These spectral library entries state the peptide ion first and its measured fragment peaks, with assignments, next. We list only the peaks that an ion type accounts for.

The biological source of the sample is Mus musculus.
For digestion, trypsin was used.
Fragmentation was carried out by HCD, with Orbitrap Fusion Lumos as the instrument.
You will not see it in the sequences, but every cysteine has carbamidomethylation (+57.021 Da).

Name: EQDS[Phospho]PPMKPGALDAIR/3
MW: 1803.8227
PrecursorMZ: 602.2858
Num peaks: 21
155.081 8 internal PG
175.118 24 y1
226.118 6 internal PGA
229.099 6 internal PM
240.096 25 b2-H2O
260.141 6 internal MK
357.193 6 internal PMK
359.240 18 y3
406.733 23 y8 2+
454.245 5 internal PPMK
470.781 13 y9 2+
474.265 22 y4
584.827 34 y11 2+
587.352 9 y5
633.353 39 y12 2+
667.863 13 y13-H3PO4 2+
715.406 20 y7
725.375 34 y14-H3PO4 2+
812.458 100 y8
940.545 12 y9
1168.640 14 y11
Probability correct: 99%